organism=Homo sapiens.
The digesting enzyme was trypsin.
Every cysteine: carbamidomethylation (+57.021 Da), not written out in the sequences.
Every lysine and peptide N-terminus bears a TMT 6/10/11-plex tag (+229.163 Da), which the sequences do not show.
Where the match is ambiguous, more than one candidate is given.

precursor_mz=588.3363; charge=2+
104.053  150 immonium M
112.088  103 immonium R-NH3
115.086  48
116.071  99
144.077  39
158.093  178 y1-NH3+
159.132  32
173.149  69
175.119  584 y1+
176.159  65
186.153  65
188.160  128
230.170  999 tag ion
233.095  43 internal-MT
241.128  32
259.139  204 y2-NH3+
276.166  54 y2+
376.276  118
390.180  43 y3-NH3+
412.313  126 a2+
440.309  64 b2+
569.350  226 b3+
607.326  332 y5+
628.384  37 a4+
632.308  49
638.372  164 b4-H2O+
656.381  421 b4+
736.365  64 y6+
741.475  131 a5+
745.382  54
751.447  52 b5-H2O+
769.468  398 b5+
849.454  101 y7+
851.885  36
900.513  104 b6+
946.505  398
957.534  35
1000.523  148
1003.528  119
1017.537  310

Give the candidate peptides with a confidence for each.
PIESLMTR
Match probability: 99%

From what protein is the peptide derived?
Mitogen-activated protein kinase kinase kinase 7 (MAP3K7, O43318), residues 258 to 265.

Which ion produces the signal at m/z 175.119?
That peak, m/z 175.119, is y1+: the last residue (R), charge 1+.

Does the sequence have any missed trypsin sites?
No.